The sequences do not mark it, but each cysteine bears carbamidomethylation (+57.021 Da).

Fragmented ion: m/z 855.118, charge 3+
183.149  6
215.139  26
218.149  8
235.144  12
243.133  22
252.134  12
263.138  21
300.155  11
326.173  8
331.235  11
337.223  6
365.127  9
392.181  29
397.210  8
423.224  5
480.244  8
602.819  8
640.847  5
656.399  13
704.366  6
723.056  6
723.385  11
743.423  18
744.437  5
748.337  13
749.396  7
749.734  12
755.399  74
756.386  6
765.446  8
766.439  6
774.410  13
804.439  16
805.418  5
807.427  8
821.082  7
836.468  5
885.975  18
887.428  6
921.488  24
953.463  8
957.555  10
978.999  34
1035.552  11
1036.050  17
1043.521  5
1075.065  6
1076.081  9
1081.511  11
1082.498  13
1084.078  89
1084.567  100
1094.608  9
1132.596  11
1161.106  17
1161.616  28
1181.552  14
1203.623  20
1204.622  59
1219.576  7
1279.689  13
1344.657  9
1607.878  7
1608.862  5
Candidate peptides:
  LEGPPLDAYSIQGQHTISPLDLAK - near certain
Modifications: none
Elemental formula: C115H183N29O37
Monoisotopic mass: 2562.3330 Da
Backbone bonds with an ion: 16 of 23
Protein match: Poly(rC)-binding protein 1 (Pcbp1, G3HXL1)
Location: 214-237
Precursor neutral mass: 2562.332 Da
Peak annotations: 215.14 -> a2, 218.15 -> y2, 243.13 -> b2, 252.13 -> internal-GPP, 300.16 -> b3, 331.24 -> y3, 397.21 -> b4, 423.22 -> internal-PPLD, 656.40 -> y6, 704.37 -> b7-H2O, 743.42 -> y7, 755.40 -> y21+++, 774.41 -> y22+++, 804.44 -> y15++, 885.98 -> y16++, 921.49 -> y17++, 957.56 -> y9, 979.00 -> y18++, 1035.55 -> y19++, 1036.05 -> y19++ isotope, 1043.52 -> b10, 1075.07 -> y20-H2O++, 1084.08 -> y20++, 1094.61 -> y10, 1132.60 -> y21++, 1161.11 -> y22++, 1161.62 -> y22++ isotope, 1279.69 -> y12, 1607.88 -> y15

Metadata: The sample was taken from Cricetulus griseus. Conditions of this sample: strain: CHO-K1 (monoclonal antibody producing); material: cells; medium: SFM-II; treatment: temperature shift to 31 °C. Digest: trypsin. The fragmentation method was HCD, and the measurements were made on Orbitrap Eclipse.